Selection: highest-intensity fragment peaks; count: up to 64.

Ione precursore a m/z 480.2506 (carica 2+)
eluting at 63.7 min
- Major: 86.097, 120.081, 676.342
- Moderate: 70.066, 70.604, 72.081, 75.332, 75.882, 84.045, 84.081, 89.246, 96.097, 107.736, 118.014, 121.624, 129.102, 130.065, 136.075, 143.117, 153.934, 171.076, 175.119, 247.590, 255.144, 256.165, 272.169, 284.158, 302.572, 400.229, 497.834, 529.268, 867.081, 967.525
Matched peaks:
m/z 70.066: immonium P
m/z 84.045: immonium E-H2O
m/z 86.097: immonium L/I
m/z 120.081: immonium F
m/z 171.076: b2
m/z 175.119: y1
m/z 255.144: y2-NH3
m/z 256.165: a3
m/z 272.169: y2
m/z 284.158: b3
m/z 400.229: y3
m/z 529.268: y4
m/z 676.342: y5
Top hit: [Acetyl]-AGIFEQPR
Assignment confidence: confident
Modifications: acetylation on the N-terminus; Formula: C43H66N12O13; Precursor error: -0.6 ppm; Explained intensity: 61%; Bonds covered: 6 of 7; From protein: T-complex protein 1 subunit alpha (ASPBRDRAFT_200508, A0A1L9U5E9); Position in protein: 2-9; Species: Aspergillus brasiliensis

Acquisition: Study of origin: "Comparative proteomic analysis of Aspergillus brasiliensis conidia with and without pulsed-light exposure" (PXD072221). The sample comes from Aspergillus brasiliensis CBS 101740. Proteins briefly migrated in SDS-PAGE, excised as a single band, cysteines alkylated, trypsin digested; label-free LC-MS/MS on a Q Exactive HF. Protein digestion was performed with trypsin. Mass spectrometer: Q Exactive HF.